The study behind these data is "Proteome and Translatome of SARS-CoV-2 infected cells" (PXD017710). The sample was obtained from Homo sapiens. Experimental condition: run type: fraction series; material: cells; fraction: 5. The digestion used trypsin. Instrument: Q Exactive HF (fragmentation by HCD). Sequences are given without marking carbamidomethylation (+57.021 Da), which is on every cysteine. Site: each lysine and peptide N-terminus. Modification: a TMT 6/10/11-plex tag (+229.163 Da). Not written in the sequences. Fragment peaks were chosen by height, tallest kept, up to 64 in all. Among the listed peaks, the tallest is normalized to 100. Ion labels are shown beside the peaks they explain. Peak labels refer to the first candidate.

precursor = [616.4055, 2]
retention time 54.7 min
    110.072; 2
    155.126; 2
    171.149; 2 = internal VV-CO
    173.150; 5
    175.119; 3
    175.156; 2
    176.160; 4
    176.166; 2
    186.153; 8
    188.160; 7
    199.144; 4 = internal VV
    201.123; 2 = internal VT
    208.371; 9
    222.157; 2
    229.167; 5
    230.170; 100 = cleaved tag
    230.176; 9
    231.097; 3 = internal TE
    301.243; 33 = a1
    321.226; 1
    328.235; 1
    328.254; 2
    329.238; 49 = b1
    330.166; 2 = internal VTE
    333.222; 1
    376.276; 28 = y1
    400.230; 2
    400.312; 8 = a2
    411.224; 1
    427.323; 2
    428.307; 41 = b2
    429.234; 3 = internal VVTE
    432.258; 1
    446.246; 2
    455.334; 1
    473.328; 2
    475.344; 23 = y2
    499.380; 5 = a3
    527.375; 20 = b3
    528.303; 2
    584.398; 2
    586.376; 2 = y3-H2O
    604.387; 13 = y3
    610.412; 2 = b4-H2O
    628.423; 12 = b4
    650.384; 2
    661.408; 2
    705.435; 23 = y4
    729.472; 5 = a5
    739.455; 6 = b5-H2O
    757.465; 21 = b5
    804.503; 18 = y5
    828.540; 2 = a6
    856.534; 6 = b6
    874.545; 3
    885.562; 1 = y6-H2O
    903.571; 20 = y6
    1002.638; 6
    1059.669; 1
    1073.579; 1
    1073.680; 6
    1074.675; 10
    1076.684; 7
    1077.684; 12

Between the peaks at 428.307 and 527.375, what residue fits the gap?
The step is 99.068; valine (V) has residue mass 99.068 and matches it.

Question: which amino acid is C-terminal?
Lysine, i.e. K.

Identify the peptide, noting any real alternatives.
- VVVTEVK - very high

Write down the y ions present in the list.
y1, y2, y3, y4, y5 and y6.

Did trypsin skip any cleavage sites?
It has none.

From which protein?
Nuclear pore complex protein Nup50 (NUP50, Q9UKX7), residues 347 to 353.

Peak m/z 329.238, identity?
m/z 329.238, ion b1, the first residue (V), charge 1+.